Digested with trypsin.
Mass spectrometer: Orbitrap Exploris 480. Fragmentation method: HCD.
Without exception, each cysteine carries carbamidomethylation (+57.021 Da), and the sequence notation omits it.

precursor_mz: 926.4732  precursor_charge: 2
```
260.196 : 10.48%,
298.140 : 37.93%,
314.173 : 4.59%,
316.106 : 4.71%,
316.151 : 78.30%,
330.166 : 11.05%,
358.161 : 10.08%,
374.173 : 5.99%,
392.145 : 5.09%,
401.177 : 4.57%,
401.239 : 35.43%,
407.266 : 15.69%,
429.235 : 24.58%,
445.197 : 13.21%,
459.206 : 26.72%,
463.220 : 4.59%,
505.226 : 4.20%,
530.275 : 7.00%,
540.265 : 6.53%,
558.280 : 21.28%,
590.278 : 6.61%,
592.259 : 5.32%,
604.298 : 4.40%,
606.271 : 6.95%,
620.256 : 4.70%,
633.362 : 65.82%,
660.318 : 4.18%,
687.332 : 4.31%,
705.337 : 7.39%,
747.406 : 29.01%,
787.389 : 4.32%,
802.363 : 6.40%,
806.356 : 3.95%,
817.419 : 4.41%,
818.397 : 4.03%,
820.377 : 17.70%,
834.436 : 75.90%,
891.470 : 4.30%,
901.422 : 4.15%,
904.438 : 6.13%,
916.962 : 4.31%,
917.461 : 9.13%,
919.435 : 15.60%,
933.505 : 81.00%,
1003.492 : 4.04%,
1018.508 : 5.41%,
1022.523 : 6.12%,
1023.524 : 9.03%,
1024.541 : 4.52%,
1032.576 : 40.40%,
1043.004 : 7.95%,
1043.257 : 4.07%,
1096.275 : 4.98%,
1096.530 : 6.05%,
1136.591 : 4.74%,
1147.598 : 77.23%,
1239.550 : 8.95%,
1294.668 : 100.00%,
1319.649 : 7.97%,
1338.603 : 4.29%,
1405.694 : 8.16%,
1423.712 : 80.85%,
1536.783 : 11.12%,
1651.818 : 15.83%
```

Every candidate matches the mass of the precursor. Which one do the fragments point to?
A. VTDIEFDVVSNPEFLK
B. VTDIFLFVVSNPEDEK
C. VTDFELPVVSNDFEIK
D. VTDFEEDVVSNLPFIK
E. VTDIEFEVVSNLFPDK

A fits best. How many b and y ions match? 19 for A, 6 for B, 8 for C, 7 for D and 9 for E.

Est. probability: 99%
Fragment matches: [(1294.668, "y(11)"), (933.505, "y(8)"), (1423.712, "y(12)"), (316.151, "b(3)"), (1147.598, "y(10)"), (834.436, "y(7)"), (633.362, "y(5)"), (1032.576, "y(9)"), (298.140, "b(3)-H2O"), (401.239, "a(4)"), (747.406, "y(6)"), (459.206, "internal TDIE"), (429.235, "b(4)"), (558.280, "b(5)"), (820.377, "b(7)"), (1651.818, "y(14)"), (407.266, "y(3)"), (919.435, "b(8)"), (1536.783, "y(13)"), (330.166, "internal TDI"), (260.196, "y(2)"), (358.161, "internal DIE"), (917.461, "p-H2O++"), (1405.694, "y(12)-H2O"), (705.337, "b(6)"), (540.265, "b(5)-H2O"), (802.363, "b(7)-H2O"), (374.173, "internal PEF"), (1018.508, "b(9)"), (392.145, "internal EFD"), (314.173, "internal DVV"), (817.419, "y(7)-NH3"), (687.332, "b(6)-H2O"), (505.226, "internal DIEF"), (901.422, "b(8)-H2O")]